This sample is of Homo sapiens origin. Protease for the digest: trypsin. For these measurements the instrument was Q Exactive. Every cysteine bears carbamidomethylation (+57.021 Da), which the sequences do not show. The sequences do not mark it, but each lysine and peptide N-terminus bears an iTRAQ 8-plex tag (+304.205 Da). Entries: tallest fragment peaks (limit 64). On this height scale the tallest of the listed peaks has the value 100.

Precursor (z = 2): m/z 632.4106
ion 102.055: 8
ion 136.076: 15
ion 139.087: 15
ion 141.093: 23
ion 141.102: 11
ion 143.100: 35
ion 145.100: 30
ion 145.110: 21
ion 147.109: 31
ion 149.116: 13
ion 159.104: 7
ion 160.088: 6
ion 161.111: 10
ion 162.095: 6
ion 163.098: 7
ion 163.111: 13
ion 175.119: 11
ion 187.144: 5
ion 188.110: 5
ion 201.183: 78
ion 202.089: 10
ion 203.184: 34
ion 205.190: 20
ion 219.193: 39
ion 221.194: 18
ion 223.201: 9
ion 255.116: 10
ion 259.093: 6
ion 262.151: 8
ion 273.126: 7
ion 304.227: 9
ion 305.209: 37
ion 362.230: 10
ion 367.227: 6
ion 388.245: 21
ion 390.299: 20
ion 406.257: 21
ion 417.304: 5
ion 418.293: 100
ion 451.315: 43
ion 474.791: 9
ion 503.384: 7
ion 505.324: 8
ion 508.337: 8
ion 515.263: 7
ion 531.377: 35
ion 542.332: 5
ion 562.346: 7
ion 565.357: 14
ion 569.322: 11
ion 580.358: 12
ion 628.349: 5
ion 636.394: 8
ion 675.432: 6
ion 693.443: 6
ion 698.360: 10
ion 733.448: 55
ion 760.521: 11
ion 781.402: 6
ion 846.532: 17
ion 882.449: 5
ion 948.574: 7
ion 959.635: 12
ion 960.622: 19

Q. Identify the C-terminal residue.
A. Residue: lysine (K).

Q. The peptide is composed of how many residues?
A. 7 residues.

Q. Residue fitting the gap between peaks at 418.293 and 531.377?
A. Measured gap 113.084 versus residue mass 113.084: a match to leucine or isoleucine (L/I).

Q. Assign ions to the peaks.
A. 305.209 (cleaved tag); 367.227 (y5++); 390.299 (a1+); 418.293 (b1+); 451.315 (y1+); 503.384 (a2+); 508.337 (y2+); 531.377 (b2+); 565.357 (y3+); 636.394 (y4+); 733.448 (y5+); 846.532 (y6+)

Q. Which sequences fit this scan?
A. ILPAGGK, probability 99%

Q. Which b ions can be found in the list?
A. b1 and b2.